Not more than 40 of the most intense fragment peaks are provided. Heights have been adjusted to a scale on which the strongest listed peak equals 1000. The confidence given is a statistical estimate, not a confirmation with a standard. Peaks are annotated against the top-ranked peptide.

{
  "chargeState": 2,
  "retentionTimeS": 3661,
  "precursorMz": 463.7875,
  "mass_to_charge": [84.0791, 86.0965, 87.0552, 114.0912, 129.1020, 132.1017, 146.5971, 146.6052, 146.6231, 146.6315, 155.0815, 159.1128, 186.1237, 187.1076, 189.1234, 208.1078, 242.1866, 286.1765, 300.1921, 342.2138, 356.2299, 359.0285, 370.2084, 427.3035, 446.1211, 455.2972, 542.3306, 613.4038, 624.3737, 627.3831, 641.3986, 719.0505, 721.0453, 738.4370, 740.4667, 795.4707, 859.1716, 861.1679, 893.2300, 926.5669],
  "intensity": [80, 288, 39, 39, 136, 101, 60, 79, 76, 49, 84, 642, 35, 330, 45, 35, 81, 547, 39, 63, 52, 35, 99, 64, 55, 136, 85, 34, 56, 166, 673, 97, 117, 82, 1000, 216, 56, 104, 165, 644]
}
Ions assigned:
740.4667  y7
641.3986  b6
926.5669  prec
159.1128  a2
286.1765  y3
187.1076  b2
86.0965  imm. L/I
795.4707  b8
627.3831  y6
455.2972  int. VLKN
132.1017  y1
542.3306  b5
155.0815  int. PG
242.1866  int. LK
342.2138  int. KNV
624.3737  b6-NH3
356.2299  int. LKN
189.1234  y2
87.0552  imm. N
300.1921  b3
114.0912  y1-H2O
613.4038  a6
Peptide matches:
* SVLKNVPGL - 99%
Chemical formula: C42H75N11O12 | Theoretical neutral mass: 925.5597 Da | Mass error: +0.8 ppm | Protein's organism: Homo sapiens

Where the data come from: The sample derives from Homo sapiens. Keep in mind that nobody digested this sample with a protease before measuring it. The experiment used Orbitrap Fusion as its mass spectrometer.